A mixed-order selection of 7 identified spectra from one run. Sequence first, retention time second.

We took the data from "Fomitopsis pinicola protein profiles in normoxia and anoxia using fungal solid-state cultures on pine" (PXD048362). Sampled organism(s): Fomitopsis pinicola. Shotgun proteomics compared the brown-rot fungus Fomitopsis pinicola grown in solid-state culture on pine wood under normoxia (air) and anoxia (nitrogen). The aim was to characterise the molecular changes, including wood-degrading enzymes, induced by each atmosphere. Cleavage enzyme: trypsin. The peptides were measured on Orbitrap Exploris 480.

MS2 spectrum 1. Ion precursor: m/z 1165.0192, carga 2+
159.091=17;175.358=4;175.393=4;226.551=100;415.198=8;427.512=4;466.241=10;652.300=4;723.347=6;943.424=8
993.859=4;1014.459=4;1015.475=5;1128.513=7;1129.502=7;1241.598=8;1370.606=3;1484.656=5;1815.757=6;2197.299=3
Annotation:
* 466.241 = y4
* 652.300 = y6
* 723.347 = y7
* 943.424 = y9
* 1014.459 = y10
* 1128.513 = y11
* 1241.598 = y12
* 1484.656 = y14
* 1815.757 = y17
* 415.198 = b3
* 159.091 = Imm-W
Candidate peptides:
  IDWVGNC[Carbamidomethyl]NELNAGYAADGYAR (prob. 0.99)
RT: 73.2 min

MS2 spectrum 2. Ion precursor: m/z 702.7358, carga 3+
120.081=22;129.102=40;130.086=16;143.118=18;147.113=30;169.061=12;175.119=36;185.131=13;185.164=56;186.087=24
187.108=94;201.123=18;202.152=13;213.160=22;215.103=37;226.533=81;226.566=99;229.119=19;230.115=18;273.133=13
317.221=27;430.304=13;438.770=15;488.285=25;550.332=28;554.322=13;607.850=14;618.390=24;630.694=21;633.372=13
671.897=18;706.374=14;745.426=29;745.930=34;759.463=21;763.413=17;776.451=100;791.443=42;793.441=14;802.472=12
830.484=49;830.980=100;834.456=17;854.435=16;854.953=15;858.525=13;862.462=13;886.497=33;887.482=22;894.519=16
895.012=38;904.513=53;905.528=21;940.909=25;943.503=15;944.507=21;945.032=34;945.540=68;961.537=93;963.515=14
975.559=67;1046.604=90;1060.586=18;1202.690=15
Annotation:
* 147.113 = y1
* 317.221 = y3
* 430.304 = y4
* 618.390 = y6
* 776.451 = y8
* 961.537 = y10
* 1060.586 = y11
* 213.160 = b2
* 791.443 = b7
* 904.513 = b8
* 975.559 = b9
* 488.285 = b9^2
* 1046.604 = b10
* 1202.690 = b12
* 129.102 = y1-H2O
* 130.086 = y1-NH3
* 886.497 = y9-H2O
* 944.507 = y10-NH3
* 185.164 = a2
Candidate peptides:
  LVQIEHALAAVGQGTTSLGIK (prob. 0.99)
RT: 74.2 min

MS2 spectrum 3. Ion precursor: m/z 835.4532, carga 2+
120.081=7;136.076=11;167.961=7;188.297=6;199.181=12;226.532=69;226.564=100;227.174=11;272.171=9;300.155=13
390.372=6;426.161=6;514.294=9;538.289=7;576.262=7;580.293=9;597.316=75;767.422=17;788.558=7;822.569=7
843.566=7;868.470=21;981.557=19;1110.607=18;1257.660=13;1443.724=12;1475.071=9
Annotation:
* 272.171 = y2
* 597.316 = y5
* 767.422 = y7
* 868.470 = y8
* 981.557 = y9
* 1257.660 = y11
* 1443.724 = y13
* 227.174 = b2
* 580.293 = y5-NH3
* 199.181 = a2
* 300.155 = LGE internal
* 120.081 = Imm-F
Candidate peptides:
  LLGEFELTGIPPMPR (prob. 0.99)
RT: 93.3 min

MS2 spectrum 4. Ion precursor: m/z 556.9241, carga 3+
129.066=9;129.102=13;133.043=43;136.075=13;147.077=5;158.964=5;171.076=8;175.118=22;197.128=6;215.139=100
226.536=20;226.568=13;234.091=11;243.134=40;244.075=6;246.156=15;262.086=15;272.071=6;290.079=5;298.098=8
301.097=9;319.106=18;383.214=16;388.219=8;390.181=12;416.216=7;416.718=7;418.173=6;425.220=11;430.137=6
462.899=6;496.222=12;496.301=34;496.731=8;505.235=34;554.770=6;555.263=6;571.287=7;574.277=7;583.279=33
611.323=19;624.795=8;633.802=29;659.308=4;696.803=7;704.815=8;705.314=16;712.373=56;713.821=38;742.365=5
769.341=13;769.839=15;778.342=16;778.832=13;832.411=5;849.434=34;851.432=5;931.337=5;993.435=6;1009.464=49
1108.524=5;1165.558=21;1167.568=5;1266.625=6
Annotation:
* 175.118 = y1
* 246.156 = y2
* 383.214 = y3
* 496.301 = y4
* 611.323 = y5
* 712.373 = y6
* 849.434 = y7
* 425.220 = y7^2
* 1009.464 = y8
* 505.235 = y8^2
* 1108.524 = y9
* 554.770 = y9^2
* 1165.558 = y10
* 583.279 = y10^2
* 633.802 = y11^2
* 713.821 = y12^2
* 778.342 = y13^2
* 243.134 = b2
* 832.411 = y7-NH3
* 416.216 = y7-H2O^2
* 574.277 = y10-H2O^2
* 624.795 = y11-H2O^2
* 704.815 = y12-H2O^2
* 705.314 = y12-NH3^2
* 769.341 = y13-H2O^2
* 215.139 = a2
* 234.091 = C[Carbamidomethyl]T-CO internal
* 244.075 = C[Carbamidomethyl]T-H2O internal
* 262.086 = C[Carbamidomethyl]T internal
* 272.071 = EC[Carbamidomethyl]-H2O internal
* 290.079 = EC[Carbamidomethyl] internal
* 298.098 = C[Carbamidomethyl]H internal
* 301.097 = C[Carbamidomethyl]TG-H2O internal
* 319.106 = C[Carbamidomethyl]TG internal
* 418.173 = C[Carbamidomethyl]TGV internal
* 133.043 = Imm-C(cam)
* 416.718 = y7-H2O^2 iso1
* 769.839 = y13-H2O^2 iso1
Candidate peptides:
  LEC[Carbamidomethyl]TGVC[Carbamidomethyl]HTDLHAR (prob. 0.99)
RT: 17.9 min

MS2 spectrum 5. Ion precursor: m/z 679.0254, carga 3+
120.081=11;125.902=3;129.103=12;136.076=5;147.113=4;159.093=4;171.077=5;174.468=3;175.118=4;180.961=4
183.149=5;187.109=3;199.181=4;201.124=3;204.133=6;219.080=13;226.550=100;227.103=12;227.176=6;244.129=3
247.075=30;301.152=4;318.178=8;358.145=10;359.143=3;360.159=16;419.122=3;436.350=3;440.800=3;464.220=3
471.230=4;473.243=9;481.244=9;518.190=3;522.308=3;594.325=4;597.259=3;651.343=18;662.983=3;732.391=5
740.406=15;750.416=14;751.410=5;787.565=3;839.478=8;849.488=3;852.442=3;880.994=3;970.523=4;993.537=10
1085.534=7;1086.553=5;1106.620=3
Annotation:
* 147.113 = y1
* 204.133 = y2
* 318.178 = y3
* 481.244 = y4
* 594.325 = y5
* 651.343 = y6
* 750.416 = y7
* 849.488 = y8
* 993.537 = y10
* 1106.620 = y11
* 247.075 = b2
* 360.159 = b3
* 473.243 = b4
* 129.103 = y1-H2O
* 187.109 = y2-NH3
* 301.152 = y3-NH3
* 219.080 = a2
* 244.129 = GSV internal
* 358.145 = PEM internal
* 471.230 = PEMI internal
* 136.076 = Imm-Y
Candidate peptides:
  DMIIVPEMIGSVVGIYNGK (prob. 0.99)
RT: 98.9 min

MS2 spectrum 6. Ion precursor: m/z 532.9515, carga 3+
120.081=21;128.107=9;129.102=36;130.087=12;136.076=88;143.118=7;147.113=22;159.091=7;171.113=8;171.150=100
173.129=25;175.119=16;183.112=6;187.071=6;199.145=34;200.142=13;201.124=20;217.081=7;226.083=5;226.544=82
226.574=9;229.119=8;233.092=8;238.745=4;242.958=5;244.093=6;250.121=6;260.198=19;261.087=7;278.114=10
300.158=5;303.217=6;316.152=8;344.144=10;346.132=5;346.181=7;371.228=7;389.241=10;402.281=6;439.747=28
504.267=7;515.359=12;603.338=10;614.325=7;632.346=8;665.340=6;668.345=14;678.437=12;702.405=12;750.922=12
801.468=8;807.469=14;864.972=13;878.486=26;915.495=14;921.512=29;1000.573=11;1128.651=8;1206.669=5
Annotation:
* 175.119 = y1
* 303.217 = y2
* 402.281 = y3
* 515.359 = y4
* 678.437 = y5
* 807.469 = y6
* 921.512 = y7
* 1206.669 = y10
* 278.114 = b2
* 261.087 = b2-NH3
* 250.121 = a2
* 300.158 = IDA internal
* 136.076 = Imm-Y
Candidate peptides:
  YNIDAVNEYIVKR (prob. 0.99)
RT: 56.0 min

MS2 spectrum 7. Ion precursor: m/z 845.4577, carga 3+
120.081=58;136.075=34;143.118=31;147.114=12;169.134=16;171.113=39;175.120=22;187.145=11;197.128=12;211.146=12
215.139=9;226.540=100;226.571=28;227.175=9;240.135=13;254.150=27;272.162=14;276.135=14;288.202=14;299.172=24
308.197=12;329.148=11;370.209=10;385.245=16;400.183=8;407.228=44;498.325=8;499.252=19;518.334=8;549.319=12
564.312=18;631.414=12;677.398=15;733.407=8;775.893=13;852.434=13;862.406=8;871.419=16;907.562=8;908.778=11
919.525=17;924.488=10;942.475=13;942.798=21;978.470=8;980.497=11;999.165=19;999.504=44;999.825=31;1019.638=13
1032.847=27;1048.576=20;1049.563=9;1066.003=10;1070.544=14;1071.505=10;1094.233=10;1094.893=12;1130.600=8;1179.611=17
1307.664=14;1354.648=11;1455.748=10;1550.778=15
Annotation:
* 175.120 = y1
* 288.202 = y2
* 564.312 = y4
* 677.398 = y5
* 919.525 = y7
* 1048.576 = y8
* 1179.611 = y9
* 1307.664 = y10
* 272.162 = b3
* 385.245 = b4
* 498.325 = b5
* 254.150 = b3-H2O
* 240.135 = PAA internal
* 120.081 = Imm-F
Candidate peptides:
  ATVLIETLPAAFQMEEILFELR (prob. 0.99)
RT: 99.2 min